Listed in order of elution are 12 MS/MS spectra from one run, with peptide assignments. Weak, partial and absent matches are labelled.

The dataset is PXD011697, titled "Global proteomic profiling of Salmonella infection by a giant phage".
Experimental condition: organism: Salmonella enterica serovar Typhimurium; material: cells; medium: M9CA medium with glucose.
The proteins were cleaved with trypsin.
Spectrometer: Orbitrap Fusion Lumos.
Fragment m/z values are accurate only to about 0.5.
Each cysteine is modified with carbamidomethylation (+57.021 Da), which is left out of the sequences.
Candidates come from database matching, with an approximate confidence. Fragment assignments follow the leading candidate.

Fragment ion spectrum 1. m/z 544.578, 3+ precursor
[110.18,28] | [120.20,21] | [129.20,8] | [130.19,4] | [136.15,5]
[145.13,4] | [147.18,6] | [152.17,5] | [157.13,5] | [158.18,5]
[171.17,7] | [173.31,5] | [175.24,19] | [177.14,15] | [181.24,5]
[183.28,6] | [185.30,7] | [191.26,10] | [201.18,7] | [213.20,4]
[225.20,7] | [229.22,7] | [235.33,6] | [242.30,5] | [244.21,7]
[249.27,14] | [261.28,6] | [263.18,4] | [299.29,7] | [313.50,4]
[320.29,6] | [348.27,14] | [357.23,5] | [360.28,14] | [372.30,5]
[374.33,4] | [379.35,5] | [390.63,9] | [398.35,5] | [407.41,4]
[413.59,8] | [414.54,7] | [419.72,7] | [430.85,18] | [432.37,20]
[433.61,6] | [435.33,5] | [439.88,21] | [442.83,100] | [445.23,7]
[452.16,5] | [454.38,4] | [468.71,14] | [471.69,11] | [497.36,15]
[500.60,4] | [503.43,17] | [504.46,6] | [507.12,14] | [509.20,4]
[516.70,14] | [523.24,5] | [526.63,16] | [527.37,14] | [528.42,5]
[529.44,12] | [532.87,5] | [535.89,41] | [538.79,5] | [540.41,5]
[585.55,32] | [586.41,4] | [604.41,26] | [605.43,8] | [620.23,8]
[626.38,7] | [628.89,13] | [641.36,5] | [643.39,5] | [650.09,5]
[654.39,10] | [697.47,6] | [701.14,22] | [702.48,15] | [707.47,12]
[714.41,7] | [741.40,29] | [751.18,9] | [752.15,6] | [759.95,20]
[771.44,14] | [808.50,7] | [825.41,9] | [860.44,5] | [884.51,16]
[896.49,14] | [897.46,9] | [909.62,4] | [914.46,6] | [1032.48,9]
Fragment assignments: 175.24: y1, 360.28: y3, 497.36: y4, 249.27: y4(2+), 626.38: y5, 697.47: y6, 860.44: y7, 430.85: y7(2+), 1032.48: y9, 516.70: y9(2+), 585.55: y10(2+), 628.89: y11(2+), 702.48: y12(2+), 759.95: y13(2+), 507.12: y13(3+), 229.22: b2, 201.18: a2, 348.27: a3, 110.18: imm. H, 120.20: imm. F, 136.15: imm. Y
Peptide matches:
1. LN[Deamidated]FSHGDYAEHGQR | firm, 99%

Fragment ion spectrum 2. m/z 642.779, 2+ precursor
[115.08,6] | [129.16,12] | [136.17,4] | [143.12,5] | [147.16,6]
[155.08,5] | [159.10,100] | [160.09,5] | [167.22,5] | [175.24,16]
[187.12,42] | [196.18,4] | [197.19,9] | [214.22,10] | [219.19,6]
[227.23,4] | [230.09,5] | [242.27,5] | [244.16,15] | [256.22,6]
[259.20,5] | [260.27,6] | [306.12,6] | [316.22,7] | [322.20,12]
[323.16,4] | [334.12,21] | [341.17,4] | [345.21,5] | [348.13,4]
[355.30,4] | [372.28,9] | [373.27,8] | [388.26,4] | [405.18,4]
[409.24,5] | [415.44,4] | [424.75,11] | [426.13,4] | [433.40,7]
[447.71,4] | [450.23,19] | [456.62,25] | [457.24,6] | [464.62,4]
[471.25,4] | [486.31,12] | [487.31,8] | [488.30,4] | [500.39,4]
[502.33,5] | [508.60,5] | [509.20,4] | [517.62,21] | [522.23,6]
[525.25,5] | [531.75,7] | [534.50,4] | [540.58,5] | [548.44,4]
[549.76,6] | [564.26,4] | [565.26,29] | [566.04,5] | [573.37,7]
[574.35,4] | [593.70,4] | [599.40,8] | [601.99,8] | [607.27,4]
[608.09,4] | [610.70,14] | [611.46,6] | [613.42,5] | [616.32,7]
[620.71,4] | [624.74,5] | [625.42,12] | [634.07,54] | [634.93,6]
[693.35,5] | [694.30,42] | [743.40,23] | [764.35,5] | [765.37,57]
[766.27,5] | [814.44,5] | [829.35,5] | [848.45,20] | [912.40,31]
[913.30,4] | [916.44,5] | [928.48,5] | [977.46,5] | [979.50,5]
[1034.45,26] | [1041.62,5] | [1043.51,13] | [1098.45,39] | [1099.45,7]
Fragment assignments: 175.24: y1, 322.20: y2, 450.23: y3, 565.26: y4, 694.30: y5, 765.37: y6, 912.40: y7, 456.62: y7(2+), 1098.45: y9, 599.40: y10(2+), 187.12: b2, 244.16: b3, 159.10: a2, 345.21: a4, 634.07: parent-H2O(2+), 766.27: y6 isotope, 913.30: y7 isotope, 1099.45: y9 isotope
Peptide matches:
1. SVGEM[Oxidation]AEN[Deamidated]QFR | good, 95%

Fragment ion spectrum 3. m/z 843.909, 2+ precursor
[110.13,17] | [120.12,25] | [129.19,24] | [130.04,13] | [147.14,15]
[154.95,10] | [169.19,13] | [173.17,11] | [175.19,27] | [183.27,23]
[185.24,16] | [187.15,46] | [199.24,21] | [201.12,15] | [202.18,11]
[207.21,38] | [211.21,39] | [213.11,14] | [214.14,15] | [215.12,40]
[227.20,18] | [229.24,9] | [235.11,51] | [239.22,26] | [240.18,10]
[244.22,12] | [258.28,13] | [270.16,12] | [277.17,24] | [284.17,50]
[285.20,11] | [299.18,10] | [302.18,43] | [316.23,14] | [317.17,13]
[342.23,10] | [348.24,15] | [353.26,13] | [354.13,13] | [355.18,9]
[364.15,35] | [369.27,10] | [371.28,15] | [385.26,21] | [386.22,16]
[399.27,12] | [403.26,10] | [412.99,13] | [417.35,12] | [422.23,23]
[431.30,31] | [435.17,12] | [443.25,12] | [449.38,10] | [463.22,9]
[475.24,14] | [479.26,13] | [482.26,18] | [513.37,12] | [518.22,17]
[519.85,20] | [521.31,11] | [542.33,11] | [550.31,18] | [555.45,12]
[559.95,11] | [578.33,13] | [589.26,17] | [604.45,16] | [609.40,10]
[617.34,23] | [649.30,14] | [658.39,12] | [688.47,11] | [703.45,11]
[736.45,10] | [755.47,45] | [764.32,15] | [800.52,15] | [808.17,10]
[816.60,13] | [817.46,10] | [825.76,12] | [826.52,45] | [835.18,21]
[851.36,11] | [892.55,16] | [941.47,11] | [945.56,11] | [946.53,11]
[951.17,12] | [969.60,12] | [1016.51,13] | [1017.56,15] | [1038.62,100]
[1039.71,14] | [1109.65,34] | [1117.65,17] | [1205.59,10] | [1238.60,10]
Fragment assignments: 147.14: y1, 422.23: y3, 521.31: y4, 658.39: y5, 755.47: y6, 826.52: y7, 941.47: y8, 1038.62: y9, 519.85: y9(2+), 1109.65: y10, 555.45: y10(2+), 1238.60: y11, 215.12: b2, 302.18: b3, 449.38: b4, 578.33: b5, 649.30: b6, 129.19: y1-H2O, 284.17: b3-H2O, 431.30: b4-H2O, 187.15: a2, 550.31: a5, 835.18: parent-H2O(2+), 110.13: imm. H, 120.12: imm. F, 1039.71: y9 isotope
Peptide matches:
1. DVSFEAPN[Deamidated]APHVFQK | firm, 98%

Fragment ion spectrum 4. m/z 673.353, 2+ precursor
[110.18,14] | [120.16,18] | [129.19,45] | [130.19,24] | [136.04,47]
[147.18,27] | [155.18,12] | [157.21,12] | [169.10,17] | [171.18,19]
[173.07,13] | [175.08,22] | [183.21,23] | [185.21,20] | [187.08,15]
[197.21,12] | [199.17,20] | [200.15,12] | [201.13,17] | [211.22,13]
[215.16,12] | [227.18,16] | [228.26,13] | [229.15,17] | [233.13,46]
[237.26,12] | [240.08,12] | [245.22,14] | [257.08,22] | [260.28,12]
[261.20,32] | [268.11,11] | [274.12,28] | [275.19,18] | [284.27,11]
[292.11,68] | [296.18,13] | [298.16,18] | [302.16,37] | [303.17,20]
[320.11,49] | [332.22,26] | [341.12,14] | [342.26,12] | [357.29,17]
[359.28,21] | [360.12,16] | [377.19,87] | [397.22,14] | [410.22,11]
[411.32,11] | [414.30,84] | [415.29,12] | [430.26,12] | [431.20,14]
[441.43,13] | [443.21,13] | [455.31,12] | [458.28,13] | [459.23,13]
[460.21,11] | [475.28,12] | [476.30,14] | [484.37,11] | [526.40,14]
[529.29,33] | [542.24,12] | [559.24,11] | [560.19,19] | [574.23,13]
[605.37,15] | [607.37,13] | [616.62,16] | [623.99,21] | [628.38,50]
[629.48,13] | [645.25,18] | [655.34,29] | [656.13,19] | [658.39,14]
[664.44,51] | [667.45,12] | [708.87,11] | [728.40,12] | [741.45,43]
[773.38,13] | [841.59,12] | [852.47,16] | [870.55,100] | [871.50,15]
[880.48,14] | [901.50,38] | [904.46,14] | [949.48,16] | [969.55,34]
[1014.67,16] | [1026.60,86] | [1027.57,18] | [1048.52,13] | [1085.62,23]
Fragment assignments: 147.18: y1, 260.28: y2, 357.29: y3, 414.30: y4, 529.29: y5, 628.38: y6, 741.45: y7, 870.55: y8, 969.55: y9, 1026.60: y10, 157.21: b1, 320.11: b2, 377.19: b3, 476.30: b4, 605.37: b5, 397.22: y4-NH3, 852.47: y8-H2O, 302.16: b2-H2O, 458.28: b4-H2O, 459.23: b4-NH3, 292.11: a2, 129.19: a1 or y1-H2O, 664.44: parent-H2O(2+), 136.04: imm. Y, 415.29: y4 isotope, 629.48: y6 isotope, 871.50: y8 isotope, 1027.57: y10 isotope
Peptide matches:
1. [Acetyl]-NYGVEIVDGPLK | fair, 75%
2. anything else | speculative, 25%

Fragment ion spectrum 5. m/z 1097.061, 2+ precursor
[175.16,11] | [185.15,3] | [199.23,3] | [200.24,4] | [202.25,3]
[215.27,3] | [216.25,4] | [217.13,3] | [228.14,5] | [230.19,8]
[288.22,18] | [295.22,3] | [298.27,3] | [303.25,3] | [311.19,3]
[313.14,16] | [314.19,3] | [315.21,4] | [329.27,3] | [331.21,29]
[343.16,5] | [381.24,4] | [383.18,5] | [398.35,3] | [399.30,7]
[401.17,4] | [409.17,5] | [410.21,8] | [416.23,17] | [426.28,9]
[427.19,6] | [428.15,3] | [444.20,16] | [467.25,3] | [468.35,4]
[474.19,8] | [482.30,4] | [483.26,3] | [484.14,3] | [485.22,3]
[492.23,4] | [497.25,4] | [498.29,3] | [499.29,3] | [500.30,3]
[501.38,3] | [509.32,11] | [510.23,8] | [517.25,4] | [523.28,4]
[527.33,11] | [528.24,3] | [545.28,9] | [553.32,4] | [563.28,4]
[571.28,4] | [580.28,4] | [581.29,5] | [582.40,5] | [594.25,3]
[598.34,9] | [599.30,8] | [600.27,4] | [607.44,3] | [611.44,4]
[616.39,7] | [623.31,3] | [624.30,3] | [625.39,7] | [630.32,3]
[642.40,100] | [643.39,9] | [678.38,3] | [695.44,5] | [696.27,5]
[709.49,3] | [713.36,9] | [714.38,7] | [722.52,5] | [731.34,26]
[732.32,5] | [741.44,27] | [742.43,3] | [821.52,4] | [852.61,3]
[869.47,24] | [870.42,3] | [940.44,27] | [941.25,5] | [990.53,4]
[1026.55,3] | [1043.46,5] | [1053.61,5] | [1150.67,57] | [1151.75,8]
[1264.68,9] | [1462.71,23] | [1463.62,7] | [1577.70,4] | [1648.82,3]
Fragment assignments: 175.16: y1, 288.22: y2, 474.19: y4, 642.40: y6, 741.44: y7, 869.47: y8, 940.44: y9, 1053.61: y10, 1150.67: y11, 1264.68: y12, 1462.71: y14, 217.13: b2, 331.21: b3, 444.20: b4, 616.39: b6, 731.34: b7, 1043.46: b10, 399.30: y3-H2O, 625.39: y6-NH3, 313.14: b3-H2O, 426.28: b4-H2O, 598.34: b6-H2O, 713.36: b7-H2O, 1026.55: b10-NH3, 416.23: a4, 517.25: a5, 545.28: b5 or y5, 643.39: y6 isotope, 732.32: b7 isotope, 742.43: y7 isotope, 870.42: y8 isotope, 941.25: y9 isotope, 1151.75: y11 isotope, 1463.62: y14 isotope
Peptide matches:
1. TN[Deamidated]NLTADPTNPLAQVPAGEIR | fair, 75%
2. TNN[Deamidated]LTADPTNPLAQVPAGEIR | speculative, 20%
Positional isomers that this scan does not fully resolve.

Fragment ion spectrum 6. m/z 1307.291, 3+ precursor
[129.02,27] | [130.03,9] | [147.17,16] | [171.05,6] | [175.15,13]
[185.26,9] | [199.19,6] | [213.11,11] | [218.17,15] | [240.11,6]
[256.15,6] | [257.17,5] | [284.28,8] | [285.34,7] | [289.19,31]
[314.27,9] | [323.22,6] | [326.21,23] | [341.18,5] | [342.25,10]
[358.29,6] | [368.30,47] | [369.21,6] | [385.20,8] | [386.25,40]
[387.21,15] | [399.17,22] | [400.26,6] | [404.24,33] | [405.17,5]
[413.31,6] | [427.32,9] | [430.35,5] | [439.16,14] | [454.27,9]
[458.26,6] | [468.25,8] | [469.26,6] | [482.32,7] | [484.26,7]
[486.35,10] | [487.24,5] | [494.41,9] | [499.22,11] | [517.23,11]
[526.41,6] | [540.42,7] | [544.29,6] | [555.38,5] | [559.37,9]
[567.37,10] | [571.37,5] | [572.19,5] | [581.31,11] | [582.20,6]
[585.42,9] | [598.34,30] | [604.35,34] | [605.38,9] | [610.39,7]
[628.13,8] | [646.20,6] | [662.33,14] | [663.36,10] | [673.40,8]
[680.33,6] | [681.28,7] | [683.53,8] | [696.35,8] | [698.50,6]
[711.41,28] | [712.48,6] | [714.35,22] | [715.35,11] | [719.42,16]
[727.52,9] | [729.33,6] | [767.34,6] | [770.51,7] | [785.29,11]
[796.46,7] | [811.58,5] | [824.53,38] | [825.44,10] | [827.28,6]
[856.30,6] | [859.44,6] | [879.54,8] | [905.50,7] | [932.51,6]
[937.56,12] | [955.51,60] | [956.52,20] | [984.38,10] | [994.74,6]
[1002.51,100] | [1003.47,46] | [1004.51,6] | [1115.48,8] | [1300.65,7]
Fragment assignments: 147.17: y1, 218.17: y2, 289.19: y3, 404.24: y4, 517.23: y5, 604.35: y6, 719.42: y7, 905.50: y8, 1002.51: y9, 1115.48: y10, 1300.65: y12, 386.25: b4, 598.34: b6, 711.41: b7, 824.53: b8, 955.51: b9, 727.52: b14(2+), 499.22: y5-H2O, 368.30: b4-H2O, 581.31: b6-NH3, 937.56: b9-H2O, 358.29: a4, 405.17: y4 isotope, 605.38: y6 isotope, 712.48: b7 isotope, 825.44: b8 isotope, 956.52: b9 isotope
Peptide matches:
1. KGVTPDIIMPTGNEETETGEKFEDNALPWDSIDAAK as its M+1 isotope | firm, 98%

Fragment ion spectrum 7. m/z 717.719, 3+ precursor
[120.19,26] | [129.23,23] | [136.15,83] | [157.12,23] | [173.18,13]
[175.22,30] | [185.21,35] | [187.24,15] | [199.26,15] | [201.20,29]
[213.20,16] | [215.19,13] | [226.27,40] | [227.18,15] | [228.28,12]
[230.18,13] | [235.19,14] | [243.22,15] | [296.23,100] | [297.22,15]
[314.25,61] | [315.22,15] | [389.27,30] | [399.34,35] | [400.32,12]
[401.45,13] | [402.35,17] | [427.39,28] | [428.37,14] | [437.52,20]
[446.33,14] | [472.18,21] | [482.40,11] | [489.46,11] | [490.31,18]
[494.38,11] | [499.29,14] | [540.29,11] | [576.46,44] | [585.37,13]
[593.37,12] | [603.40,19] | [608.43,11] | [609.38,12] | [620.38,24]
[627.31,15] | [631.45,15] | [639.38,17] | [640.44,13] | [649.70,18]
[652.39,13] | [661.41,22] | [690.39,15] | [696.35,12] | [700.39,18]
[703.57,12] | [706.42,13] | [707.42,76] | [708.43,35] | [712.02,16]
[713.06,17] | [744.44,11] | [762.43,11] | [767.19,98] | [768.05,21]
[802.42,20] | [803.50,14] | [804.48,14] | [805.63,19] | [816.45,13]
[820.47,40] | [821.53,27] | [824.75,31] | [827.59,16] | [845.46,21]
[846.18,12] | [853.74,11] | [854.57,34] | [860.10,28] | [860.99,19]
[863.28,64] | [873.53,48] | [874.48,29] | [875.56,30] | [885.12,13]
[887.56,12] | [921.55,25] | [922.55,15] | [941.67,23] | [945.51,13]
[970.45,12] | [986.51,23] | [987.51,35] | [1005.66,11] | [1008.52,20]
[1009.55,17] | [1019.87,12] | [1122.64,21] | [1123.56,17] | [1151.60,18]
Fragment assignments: 175.22: y1, 402.35: y3, 620.38: y4, 707.42: y5, 820.47: y6, 921.55: y7, 1008.52: y8, 1122.64: y9, 863.28: y14(2+), 1019.87: y17(2+), 201.20: b2, 314.25: b3, 427.39: b4, 652.39: b6, 875.56: b15(2+), 603.40: y4-NH3, 690.39: y5-NH3, 296.23: b3-H2O, 173.18: a2, 136.15: imm. Y, 708.43: y5 isotope, 821.53: y6 isotope, 922.55: y7 isotope, 1123.56: y9 isotope
Peptide matches:
1. LSIIPQYTLNSTLSW[Dioxidation]QVR | good, 90%

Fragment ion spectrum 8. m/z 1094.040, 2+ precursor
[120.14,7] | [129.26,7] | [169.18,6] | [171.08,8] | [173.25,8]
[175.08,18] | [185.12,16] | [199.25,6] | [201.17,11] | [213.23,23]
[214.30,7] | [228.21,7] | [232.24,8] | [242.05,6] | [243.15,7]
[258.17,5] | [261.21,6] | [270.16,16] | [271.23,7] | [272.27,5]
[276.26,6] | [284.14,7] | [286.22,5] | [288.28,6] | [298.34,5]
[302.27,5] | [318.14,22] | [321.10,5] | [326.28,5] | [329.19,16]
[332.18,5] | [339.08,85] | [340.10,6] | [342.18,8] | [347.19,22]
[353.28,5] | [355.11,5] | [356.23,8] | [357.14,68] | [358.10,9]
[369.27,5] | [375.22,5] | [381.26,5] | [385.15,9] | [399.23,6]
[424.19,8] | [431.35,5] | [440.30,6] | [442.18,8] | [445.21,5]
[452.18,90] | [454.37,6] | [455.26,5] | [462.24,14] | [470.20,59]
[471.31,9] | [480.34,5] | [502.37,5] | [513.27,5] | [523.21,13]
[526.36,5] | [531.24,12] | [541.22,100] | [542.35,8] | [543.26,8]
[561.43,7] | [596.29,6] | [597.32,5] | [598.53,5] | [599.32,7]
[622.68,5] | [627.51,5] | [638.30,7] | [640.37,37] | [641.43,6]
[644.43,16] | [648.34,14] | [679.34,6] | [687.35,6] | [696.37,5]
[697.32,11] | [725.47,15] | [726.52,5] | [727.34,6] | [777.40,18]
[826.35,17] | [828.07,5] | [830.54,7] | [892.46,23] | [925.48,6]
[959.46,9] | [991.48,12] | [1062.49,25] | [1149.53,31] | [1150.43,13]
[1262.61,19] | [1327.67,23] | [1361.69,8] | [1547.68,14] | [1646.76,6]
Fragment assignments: 175.08: y1, 276.26: y2, 347.19: y3, 462.24: y4, 561.43: y5, 648.34: y6, 777.40: y7, 892.46: y8, 991.48: y9, 1062.49: y10, 1149.53: y11, 1262.61: y12, 1361.69: y13, 1547.68: y15, 1646.76: y16, 959.46: y19(2+), 213.23: b2, 270.16: b3, 357.14: b4, 470.20: b5, 541.22: b6, 640.37: b7, 697.32: b8, 826.35: b9, 925.48: b10, 258.17: y2-H2O, 445.21: y4-NH3, 339.08: b4-H2O, 452.18: b5-H2O, 523.21: b6-H2O, 679.34: b8-H2O, 185.12: a2, 242.05: a3, 442.18: a5, 513.27: a6, 329.19: a4 or y3-H2O, 358.10: b4 isotope, 471.31: b5 isotope, 542.35: b6 isotope, 641.43: b7 isotope, 1150.43: y11 isotope
Peptide matches:
1. [Delta:H(2)C(2)]-DAGSIAVGEVISAVDESVDATR | good, 90%

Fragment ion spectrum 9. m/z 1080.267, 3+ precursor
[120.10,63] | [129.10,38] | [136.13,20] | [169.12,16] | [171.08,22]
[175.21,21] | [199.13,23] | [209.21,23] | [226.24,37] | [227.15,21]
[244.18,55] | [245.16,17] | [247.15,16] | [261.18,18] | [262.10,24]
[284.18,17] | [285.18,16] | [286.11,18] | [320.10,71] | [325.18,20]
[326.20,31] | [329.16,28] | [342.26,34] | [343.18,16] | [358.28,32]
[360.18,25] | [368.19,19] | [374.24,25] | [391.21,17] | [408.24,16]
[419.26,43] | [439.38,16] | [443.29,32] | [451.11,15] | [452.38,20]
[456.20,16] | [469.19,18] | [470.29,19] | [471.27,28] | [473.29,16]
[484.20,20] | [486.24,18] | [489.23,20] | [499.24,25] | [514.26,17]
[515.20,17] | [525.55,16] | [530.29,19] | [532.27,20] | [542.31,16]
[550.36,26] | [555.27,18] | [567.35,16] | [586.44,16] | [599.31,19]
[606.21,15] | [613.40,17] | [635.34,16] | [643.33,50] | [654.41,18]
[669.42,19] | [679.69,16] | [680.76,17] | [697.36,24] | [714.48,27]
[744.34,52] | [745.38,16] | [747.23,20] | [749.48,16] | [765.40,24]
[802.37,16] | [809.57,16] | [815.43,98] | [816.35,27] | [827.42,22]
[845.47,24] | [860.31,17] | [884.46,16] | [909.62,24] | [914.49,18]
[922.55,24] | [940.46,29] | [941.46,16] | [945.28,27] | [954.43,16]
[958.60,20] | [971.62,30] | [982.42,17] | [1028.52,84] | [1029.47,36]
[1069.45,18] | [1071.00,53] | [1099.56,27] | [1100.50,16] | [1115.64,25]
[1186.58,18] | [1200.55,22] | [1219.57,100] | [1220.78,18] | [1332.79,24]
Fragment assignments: 284.18: y2, 635.34: y5, 1115.64: y9, 643.33: y11(2+), 958.60: y17(2+), 325.18: b3, 697.36: b15(2+), 747.23: b16(2+), 129.10: y1-H2O, 120.10: imm. F, 136.13: imm. Y
Peptide matches:
1. NIPAVSPAM[Oxidation]VAIAAAVLVTFIGGLYFITHHK as its M+1 isotope | tentative, 40%
2. anything else | tentative, 60%

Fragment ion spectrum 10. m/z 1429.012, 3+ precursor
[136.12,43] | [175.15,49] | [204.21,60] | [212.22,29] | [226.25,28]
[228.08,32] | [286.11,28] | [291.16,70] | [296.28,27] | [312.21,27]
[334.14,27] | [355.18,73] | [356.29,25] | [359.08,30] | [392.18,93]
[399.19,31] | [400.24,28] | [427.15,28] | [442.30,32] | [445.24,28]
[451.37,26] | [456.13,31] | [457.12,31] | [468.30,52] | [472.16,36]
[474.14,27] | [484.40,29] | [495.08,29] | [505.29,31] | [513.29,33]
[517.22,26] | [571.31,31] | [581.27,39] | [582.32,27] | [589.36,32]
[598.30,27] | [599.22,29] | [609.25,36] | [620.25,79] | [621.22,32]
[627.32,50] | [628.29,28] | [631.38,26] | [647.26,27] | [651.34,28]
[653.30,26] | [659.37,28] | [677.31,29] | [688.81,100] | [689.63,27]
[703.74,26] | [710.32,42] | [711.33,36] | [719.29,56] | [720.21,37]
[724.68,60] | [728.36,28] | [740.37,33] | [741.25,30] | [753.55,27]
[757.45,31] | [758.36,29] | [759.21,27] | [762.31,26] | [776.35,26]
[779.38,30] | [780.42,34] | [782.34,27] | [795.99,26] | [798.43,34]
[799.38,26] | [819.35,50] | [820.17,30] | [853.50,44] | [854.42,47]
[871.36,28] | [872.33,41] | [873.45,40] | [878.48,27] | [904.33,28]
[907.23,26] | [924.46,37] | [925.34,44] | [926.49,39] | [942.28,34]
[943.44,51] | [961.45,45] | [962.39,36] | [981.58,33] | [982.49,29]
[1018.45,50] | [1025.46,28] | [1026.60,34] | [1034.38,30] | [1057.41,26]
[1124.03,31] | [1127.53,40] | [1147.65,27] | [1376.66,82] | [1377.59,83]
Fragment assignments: 204.21: y2, 291.16: y3, 392.18: y4, 505.29: y5, 620.25: y6, 719.29: y7, 904.33: y9, 961.45: y10, 1018.45: y11, 1376.66: y14, 627.32: b5, 871.36: b7, 942.28: b8, 1127.53: b10, 1147.65: y12-H2O, 136.12: imm. Y, 621.22: y6 isotope, 1377.59: y14 isotope
Peptide matches:
1. M[Oxidation]TNTYMLAGQSTPQEIIESVEYGIYAPNFGGGQVDITSGK as its M+2 isotope | good, 85%
2. anything else | speculative, 15%

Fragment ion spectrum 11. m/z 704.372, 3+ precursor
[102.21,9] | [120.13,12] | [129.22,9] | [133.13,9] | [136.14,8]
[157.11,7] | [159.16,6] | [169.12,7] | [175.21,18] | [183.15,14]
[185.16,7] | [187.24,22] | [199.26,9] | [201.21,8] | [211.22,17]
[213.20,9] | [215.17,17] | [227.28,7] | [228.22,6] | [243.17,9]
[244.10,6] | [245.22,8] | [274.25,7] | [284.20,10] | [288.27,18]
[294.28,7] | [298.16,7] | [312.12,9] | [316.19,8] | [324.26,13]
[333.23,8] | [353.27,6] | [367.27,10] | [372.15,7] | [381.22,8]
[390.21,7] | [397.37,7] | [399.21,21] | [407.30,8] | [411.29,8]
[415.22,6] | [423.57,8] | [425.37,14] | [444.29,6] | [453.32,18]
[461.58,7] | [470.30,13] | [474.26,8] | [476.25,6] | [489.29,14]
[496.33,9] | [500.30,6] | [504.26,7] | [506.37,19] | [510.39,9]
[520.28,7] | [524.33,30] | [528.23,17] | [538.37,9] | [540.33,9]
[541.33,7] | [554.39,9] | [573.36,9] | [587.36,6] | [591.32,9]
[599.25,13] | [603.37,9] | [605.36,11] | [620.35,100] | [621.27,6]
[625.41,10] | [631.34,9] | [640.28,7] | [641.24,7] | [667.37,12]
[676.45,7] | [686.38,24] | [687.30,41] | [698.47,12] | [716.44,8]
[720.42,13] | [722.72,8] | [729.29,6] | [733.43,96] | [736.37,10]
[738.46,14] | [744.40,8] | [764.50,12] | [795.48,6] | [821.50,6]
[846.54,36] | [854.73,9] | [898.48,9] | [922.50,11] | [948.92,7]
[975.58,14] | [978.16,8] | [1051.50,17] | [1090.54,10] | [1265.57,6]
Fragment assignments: 175.21: y1, 288.27: y2, 506.37: y3, 620.35: y4, 733.43: y5, 367.27: y5(2+), 846.54: y6, 975.58: y7, 1090.54: y8, 687.30: y11(2+), 215.17: b2, 425.37: b4, 538.37: b5, 667.37: b6, 738.46: b7, 1265.57: b12, 489.29: y3-NH3, 603.37: y4-NH3, 716.44: y5-NH3, 294.28: b3-H2O, 407.30: b4-H2O, 187.24: a2, 284.20: a3, 397.37: a4, 510.39: a5, 698.47: parent-H2O(3+), 621.27: y4 isotope
Peptide matches:
1. LTPLLEAPDADELLNW[Dioxidation]LR | good, 90%

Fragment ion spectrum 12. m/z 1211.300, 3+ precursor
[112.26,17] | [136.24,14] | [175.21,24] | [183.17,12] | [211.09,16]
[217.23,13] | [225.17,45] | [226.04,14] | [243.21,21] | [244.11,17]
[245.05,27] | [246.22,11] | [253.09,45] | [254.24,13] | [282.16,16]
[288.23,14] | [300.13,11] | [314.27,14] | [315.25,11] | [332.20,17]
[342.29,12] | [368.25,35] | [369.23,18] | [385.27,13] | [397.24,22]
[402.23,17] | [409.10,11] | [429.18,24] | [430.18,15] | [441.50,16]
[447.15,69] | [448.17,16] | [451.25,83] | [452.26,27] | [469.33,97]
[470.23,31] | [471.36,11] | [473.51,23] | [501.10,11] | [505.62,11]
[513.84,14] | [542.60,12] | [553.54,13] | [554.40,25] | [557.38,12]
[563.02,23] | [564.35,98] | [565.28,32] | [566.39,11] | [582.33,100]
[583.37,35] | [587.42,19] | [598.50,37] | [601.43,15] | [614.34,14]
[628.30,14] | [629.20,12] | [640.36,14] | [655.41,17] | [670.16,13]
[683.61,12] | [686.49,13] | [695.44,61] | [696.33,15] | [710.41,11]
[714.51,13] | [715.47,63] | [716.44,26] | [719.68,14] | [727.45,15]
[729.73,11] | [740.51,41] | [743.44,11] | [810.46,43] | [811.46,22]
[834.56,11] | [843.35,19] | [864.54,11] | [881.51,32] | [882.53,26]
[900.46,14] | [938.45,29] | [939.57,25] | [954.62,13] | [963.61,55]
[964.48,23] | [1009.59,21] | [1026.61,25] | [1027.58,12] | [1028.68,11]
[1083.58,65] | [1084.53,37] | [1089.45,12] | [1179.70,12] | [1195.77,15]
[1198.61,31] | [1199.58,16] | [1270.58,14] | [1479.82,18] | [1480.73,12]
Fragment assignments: 175.21: y1, 288.23: y2, 402.23: y3, 587.42: y5, 715.47: y6, 1026.61: y9, 513.84: y9(2+), 1083.58: y10, 1198.61: y11, 1479.82: y14, 740.51: y14(2+), 963.61: y18(2+), 253.09: b2, 368.25: b3, 469.33: b4, 582.33: b5, 695.44: b6, 810.46: b7, 881.51: b8, 938.45: b9, 1009.59: b10, 598.50: b12(2+), 385.27: y3-NH3, 451.25: b4-H2O, 564.35: b5-H2O, 225.17: a2, 554.40: a5, 452.26: b4-H2O isotope, 470.23: b4 isotope, 565.28: b5-H2O isotope, 583.37: b5 isotope, 696.33: b6 isotope, 716.44: y6 isotope, 1027.58: y9 isotope, 1084.53: y10 isotope, 1199.58: y11 isotope, 1480.73: y14 isotope
Peptide matches:
1. [Delta:H(2)C(2)]-IIDTLIDAGADALELGVPFSDPLADGPTIQNANLR | good, 90%